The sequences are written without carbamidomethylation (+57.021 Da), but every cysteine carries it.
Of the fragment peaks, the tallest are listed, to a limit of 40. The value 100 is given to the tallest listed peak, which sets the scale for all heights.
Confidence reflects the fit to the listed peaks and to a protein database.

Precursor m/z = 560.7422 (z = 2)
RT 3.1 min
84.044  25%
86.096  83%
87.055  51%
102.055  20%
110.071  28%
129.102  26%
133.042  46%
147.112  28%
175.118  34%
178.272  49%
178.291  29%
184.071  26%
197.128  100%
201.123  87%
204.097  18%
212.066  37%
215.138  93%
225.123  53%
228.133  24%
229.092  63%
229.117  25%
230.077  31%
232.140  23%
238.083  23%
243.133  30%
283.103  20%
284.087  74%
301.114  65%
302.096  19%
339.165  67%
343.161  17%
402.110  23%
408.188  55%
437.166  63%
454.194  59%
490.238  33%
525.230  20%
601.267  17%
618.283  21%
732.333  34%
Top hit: DLCNQGNSGR
Est. probability: 0.90
Elemental formula: C41H69N17O18S
Monoisotopic mass: 1119.4727 Da
Precursor error: -2.6 ppm
Explained intensity: 29%
Bond coverage: 6 of 9
From protein: Urokinase plasminogen activator surface receptor (PLAUR, Q03405)
Location: 96-105
Protein's organism: Homo sapiens
Measured neutral mass: 1119.470 Da
Assigned peaks: [(84.044, "Q-NH3 immonium"), (86.096, "L/I immonium"), (87.055, "N immonium"), (133.042, "C(cam) immonium"), (175.118, "y1"), (201.123, "a2"), (229.117, "b2"), (232.140, "y2"), (490.238, "y5"), (601.267, "y6-NH3"), (618.283, "y6"), (732.333, "y7")]

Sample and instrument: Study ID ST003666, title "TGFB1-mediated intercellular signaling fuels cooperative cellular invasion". Sample organism: Homo sapiens. Sample conditions: material: conditioned medium; strain: follower subpopulation. Peptides were produced with trypsin as the protease. Instrument: Thermo Orbitrap Fusion Lumos Tribrid; fragmentation: HCD.